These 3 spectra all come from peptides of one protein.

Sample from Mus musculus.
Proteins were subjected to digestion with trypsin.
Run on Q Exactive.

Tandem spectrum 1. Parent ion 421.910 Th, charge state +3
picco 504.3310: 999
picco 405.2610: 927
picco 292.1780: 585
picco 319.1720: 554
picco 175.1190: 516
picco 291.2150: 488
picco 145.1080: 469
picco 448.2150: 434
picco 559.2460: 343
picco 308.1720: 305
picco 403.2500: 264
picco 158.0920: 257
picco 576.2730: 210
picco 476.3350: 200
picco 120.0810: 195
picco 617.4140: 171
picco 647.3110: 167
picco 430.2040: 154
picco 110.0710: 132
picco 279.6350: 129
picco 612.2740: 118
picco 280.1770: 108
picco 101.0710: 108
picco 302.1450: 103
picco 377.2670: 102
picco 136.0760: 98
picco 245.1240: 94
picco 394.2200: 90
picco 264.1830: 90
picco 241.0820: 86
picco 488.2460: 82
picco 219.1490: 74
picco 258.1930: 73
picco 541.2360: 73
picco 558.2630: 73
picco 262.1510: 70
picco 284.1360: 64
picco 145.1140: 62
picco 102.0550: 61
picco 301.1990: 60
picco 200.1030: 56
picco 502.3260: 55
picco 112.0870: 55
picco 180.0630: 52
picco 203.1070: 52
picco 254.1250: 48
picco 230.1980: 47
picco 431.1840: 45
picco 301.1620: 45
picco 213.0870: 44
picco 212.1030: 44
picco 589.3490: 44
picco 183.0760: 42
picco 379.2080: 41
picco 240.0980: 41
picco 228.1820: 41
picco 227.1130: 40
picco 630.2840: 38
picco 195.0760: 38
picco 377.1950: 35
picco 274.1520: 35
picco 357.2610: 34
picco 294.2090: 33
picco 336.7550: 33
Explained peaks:
y1+	175.1190
y2+	262.1510
y3+	319.1720
y4+	448.2150
y5+	576.2730
y6+	647.3110
b1+	292.1780
b2+	405.2610
b3+	504.3310
b4+	617.4140
y1-NH3+	158.0920
y2-NH3+	245.1240
y3-H2O+	301.1620
y3-NH3+	302.1450
y4-H2O+	430.2040
y4-NH3+	431.1840
y5-H2O+	558.2630
y5-NH3+	559.2460
y5-H2O++	279.6350
y6-NH3+	630.2840
a1+	264.1830
a2+	377.2670
a3+	476.3350
AQ internal	200.1030
imm Q	101.0710
imm E	102.0550
imm R-NH3	112.0870
imm F	120.0810
intact tag	145.1080
Interpretation: [iTRAQ4plex]-FIVLAQEGSR (prob. 99%)

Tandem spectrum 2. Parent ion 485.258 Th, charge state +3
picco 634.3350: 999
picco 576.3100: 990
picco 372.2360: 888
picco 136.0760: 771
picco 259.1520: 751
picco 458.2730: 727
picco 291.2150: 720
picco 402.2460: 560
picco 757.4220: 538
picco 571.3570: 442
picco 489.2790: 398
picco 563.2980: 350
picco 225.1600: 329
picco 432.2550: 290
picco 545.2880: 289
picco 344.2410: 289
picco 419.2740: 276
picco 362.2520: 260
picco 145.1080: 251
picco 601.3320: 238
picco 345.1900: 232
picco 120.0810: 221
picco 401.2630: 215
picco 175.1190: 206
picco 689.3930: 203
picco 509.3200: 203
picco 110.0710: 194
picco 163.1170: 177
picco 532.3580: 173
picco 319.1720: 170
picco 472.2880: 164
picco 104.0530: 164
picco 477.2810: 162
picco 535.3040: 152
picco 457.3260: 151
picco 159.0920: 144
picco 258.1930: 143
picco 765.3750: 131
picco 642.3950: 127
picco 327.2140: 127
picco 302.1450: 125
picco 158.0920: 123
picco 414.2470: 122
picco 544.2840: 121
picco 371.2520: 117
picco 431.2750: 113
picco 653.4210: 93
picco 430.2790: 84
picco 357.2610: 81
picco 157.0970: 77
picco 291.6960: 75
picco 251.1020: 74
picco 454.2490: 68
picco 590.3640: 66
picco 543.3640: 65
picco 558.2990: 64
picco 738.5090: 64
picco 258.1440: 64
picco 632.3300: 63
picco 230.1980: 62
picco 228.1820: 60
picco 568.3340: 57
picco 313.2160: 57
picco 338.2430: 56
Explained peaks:
y1+	175.1190
y3+	319.1720
y5+	489.2790
y6+	576.3100
y7+	689.3930
b1+	258.1930
b3+	432.2550
b4+	563.2980
b5+	634.3350
b6+	765.3750
y1-NH3+	158.0920
y3-NH3+	302.1450
y6-H2O+	558.2990
b2-H2O+	327.2140
b3-H2O+	414.2470
b4-H2O+	545.2880
a1+	230.1980
a4+	535.3040
ISG internal	258.1440
imm M	104.0530
intact tag	145.1080
Interpretation: [iTRAQ4plex]-LSSMAMISGLSGR (prob. 99%)

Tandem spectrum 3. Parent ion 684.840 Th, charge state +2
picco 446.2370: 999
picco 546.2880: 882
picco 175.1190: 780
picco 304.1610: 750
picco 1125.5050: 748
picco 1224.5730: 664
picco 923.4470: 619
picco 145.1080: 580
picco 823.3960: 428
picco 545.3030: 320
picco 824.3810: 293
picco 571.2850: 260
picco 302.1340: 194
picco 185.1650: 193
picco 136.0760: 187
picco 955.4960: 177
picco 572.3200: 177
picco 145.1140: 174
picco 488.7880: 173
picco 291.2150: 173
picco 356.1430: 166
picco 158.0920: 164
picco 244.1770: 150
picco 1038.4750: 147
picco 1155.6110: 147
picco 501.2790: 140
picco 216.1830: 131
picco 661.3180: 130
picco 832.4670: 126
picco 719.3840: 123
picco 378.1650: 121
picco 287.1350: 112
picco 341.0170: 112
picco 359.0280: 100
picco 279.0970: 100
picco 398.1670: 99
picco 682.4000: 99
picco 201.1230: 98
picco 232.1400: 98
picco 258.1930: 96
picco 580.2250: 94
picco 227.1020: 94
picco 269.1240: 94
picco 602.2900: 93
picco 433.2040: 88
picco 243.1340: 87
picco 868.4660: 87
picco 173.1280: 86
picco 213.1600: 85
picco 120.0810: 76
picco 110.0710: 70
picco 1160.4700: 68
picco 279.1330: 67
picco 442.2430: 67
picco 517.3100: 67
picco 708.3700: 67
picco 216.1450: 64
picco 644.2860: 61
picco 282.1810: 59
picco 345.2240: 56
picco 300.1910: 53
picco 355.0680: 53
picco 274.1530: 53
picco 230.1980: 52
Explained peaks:
y1+	175.1190
y2+	304.1610
y3+	433.2040
y4+	546.2880
y5+	661.3180
y6+	824.3810
y7+	923.4470
y8+	1038.4750
y9+	1125.5050
b1+	244.1770
b3+	446.2370
b4+	545.3030
b5+	708.3700
b6+	823.3960
y1-NH3+	158.0920
y2-NH3+	287.1350
y5-NH3+	644.2860
a1+	216.1830
a4+	517.3100
IE internal	243.1340
YD internal	279.0970
SDV internal	302.1340
DVY internal	378.1650
imm Y	136.0760
intact tag	145.1080
Interpretation: [iTRAQ4plex]-VSDVYDIEER (prob. 99%)

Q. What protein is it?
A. Myosin light chain kinase, smooth muscle (Mylk, Q6PDN3).